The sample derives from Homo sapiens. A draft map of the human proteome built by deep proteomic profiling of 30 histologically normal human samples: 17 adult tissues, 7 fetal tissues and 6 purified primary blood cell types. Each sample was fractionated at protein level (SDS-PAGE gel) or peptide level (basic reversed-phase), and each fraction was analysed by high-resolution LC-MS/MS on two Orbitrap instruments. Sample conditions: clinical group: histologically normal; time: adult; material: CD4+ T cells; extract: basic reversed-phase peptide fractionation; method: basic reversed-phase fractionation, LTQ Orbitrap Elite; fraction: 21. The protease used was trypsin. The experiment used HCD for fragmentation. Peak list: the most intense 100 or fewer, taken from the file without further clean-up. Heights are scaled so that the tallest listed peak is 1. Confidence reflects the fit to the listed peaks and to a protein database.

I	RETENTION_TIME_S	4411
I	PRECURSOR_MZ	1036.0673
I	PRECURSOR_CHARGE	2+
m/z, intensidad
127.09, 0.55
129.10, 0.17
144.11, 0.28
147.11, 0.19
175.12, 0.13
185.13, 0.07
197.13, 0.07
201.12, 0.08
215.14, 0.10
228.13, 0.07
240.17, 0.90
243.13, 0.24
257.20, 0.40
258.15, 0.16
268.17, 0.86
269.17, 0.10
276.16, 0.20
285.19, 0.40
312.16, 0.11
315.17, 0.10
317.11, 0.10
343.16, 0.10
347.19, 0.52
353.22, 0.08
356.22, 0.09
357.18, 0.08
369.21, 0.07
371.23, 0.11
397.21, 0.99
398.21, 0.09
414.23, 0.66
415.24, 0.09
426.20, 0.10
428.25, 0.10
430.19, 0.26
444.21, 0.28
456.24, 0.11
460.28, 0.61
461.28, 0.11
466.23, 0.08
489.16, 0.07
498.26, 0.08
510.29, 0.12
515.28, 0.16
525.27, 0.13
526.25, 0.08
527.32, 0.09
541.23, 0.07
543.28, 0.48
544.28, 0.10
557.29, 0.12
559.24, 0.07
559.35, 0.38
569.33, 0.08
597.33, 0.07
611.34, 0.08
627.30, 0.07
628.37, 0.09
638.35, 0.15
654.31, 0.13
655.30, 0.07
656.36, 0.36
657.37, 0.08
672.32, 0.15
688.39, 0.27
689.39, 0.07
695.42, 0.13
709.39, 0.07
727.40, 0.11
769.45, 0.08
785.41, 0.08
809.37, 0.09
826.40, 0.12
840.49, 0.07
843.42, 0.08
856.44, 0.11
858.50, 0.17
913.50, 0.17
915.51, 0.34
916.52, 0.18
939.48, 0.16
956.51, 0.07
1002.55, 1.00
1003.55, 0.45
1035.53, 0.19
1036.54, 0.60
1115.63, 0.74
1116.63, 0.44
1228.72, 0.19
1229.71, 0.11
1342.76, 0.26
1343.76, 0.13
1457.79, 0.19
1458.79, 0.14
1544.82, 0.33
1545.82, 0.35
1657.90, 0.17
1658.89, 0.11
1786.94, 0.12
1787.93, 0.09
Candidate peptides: {"[Carbamyl]-KLELSDNIISGGLEVLAEK": 0.95}
PTMs: carbamylation on the N-terminus
Calculated monoisotopic mass: 2070.1209 Da
Protein: Acidic leucine-rich nuclear phosphoprotein 32 family member E (ANP32E, Q9BTT0)
Species: Homo sapiens
Order not fixed by the main ion series: K1-L2, G12-L13
Matched peaks: 1002.55 [y10], 397.21 [b3-NH3], 268.17 [b2-NH3], 1115.63 [y11], 414.23 [b3], 460.28 [y4], 347.19 [y3], 1003.55 [y10 13C], 1116.63 [y11 13C], 285.19 [b2], 257.20 [a2], 559.35 [y5], 1545.82 [y15 13C], 915.51 [y9], 1544.82 [y15], 144.11 [a1], 688.39 [y6], 430.19 [internal LSDN], 1342.76 [y13], 243.13 [internal LE], 276.16 [y2], 1228.72 [y12], 147.11 [y1], 1457.79 [y14], 916.52 [y9 13C], 129.10 [y1-H2O], 1657.90 [y16], 858.50 [y8], 258.15 [y2-H2O], 939.48 [b8-NH3], 1458.79 [y14 13C], 1343.76 [y13 13C], 510.29 [b4-NH3], 826.40 [b7-NH3], 1786.94 [y17], 461.28 [y4 13C], 1658.89 [y16 13C], 1229.71 [y12 13C], 456.24 [internal DNII], 371.23 [internal IISG], 317.11 [internal SDN], 343.16 [internal DNI], 315.17 [internal ISGG], 215.14 [internal LE-CO], 269.17 [b2-NH3 13C], 428.25 [internal NIIS], 398.21 [b3-NH3 13C], 415.24 [b3 13C], 356.22 [internal LEL], 527.32 [b4], 357.18 [internal GGLE], 201.12 [internal LS], 843.42 [b7], 689.39 [y6 13C], 228.13 [internal NI], 956.51 [b8], 840.49 [y8-H2O], 597.33 [b5-NH3], 185.13 [internal LA]